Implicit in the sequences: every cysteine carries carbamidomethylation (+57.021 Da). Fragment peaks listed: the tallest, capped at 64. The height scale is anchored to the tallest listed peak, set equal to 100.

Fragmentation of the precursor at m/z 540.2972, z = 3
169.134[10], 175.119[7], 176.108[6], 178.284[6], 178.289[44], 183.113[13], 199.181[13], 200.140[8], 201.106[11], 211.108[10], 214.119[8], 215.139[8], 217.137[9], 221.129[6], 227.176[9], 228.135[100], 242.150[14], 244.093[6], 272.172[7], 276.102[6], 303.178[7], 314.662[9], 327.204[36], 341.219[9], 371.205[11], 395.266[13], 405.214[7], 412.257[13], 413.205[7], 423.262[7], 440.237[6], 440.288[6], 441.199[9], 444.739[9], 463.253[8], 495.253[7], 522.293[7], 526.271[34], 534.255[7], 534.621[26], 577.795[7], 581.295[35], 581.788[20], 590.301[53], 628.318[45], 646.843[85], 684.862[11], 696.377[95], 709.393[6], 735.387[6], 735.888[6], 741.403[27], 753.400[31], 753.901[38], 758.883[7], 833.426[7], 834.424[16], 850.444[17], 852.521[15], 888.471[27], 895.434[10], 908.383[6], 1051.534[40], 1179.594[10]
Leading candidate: LNVLQYFISTHGAR
Confidence: 0.99
PTMs: none | Calculated mass: 1617.8627 Da | Explained intensity: 71% | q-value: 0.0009 | Precursor neutral mass: 1617.870 Da | Order taken from the database: S9-T10, G12-A13
Interpreted peaks: 175.119 -> y1+, 200.140 -> a2+, 211.108 -> b2-NH3+, 214.119 -> internal NV, 228.135 -> b2+, 242.150 -> internal LQ, 303.178 -> y3+, 314.662 -> y6++, 327.204 -> b3+, 341.219 -> internal VLQ, 371.205 -> y7++, 405.214 -> internal LQY, 423.262 -> b4-NH3+, 440.237 -> y4+, 440.288 -> b4+, 444.739 -> y8++, 526.271 -> y9++, 534.621 -> precursor-NH3+++, 581.295 -> y10-H2O++, 581.788 -> y10-NH3++, 590.301 -> y10++, 628.318 -> y6+, 646.843 -> y11++, 696.377 -> y12++, 741.403 -> y7+, 753.400 -> y13++, 753.901 -> y13++ isotope, 888.471 -> y8+, 1051.534 -> y9+, 1179.594 -> y10+

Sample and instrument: Source organism: Escherichia coli. Recorded for this sample: fraction: peptide SEC fraction 11. Digest: trypsin. Spectra from Orbitrap Fusion Lumos, fragmentation method HCD.